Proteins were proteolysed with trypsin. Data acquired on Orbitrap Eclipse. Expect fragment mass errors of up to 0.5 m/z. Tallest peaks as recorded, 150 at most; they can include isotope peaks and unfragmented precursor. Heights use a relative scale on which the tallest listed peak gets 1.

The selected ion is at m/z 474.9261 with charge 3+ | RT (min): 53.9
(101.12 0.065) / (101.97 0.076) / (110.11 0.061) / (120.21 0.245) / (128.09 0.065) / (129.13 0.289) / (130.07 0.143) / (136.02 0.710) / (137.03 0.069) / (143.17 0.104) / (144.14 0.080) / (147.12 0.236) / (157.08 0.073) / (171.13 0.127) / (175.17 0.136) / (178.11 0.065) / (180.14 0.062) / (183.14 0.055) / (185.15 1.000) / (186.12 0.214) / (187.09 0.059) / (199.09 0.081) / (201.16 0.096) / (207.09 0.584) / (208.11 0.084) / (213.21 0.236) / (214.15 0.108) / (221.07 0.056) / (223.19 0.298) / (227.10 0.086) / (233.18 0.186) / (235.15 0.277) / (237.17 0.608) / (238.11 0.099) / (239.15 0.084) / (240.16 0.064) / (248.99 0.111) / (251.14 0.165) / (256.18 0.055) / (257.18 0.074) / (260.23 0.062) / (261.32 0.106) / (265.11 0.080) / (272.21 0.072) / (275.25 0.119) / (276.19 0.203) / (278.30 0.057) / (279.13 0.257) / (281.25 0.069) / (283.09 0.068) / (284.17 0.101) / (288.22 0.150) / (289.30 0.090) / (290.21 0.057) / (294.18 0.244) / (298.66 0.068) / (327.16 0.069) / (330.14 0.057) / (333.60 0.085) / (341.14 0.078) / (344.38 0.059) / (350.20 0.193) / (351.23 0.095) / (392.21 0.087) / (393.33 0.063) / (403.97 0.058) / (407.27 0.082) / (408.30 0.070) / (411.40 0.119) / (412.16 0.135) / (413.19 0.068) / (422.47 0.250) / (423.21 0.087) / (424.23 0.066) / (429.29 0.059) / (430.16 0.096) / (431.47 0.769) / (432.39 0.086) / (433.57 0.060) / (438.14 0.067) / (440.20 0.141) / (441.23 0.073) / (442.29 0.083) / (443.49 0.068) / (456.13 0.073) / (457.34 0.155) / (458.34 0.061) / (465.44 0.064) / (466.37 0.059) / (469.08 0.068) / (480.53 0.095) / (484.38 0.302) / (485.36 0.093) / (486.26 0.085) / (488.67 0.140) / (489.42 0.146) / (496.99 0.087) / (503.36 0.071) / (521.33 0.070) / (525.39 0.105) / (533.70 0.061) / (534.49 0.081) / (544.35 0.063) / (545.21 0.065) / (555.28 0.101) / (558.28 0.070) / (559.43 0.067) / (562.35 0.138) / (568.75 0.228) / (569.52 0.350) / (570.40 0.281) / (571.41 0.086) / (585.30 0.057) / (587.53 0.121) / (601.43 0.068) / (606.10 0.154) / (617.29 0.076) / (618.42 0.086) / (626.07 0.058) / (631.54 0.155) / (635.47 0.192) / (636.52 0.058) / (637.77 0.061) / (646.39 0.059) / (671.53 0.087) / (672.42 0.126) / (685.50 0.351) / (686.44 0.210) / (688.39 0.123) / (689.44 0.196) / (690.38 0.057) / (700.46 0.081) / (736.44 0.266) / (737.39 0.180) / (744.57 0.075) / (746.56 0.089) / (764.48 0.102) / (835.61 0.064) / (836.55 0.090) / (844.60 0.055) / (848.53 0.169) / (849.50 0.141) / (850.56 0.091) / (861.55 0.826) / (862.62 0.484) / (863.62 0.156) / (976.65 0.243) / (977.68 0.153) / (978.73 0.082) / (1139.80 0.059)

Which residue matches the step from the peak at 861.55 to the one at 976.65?
The gap is 115.10, which matches aspartate (D), residue mass 115.03.

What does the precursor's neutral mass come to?
Result 1421.756 Da; calc: (m/z − 1.00728) × 3.

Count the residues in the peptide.
Residue count: 12.

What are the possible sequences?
{"IVAYDPENVFKK": "very high"}

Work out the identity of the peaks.
ion	m/z
Imm-F	120.21
y1-H2O	129.13
Imm-Y	136.02
y1	147.12
a2	185.15
b2	213.21
y2	275.25
b3	284.17
y3 or y7-H2O++	422.47
b4-H2O	429.29
y7++	431.47
y4-H2O	503.36
y4	521.33
b5-H2O	544.35
b5	562.35
y10++	606.10
y5-NH3	618.42
y5	635.47
y5 isotope	636.52
y6	764.48
y7	861.55
y7 isotope	862.62
y8	976.65
y8 isotope	977.68

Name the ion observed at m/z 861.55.
The annotation at m/z 861.55 is y7, which stands for the last 7 residues (PENVFKK), charge 1+.

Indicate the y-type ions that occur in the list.
y1, y2, y4, y5, y6, y7, y8 and y10.

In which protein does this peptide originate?
Hit family protein involved in cell-cycle regulation, putative (TGME49_243580, A0A125YTN6), residues 135 to 146.

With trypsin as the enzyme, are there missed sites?
Yes, 1: after K11.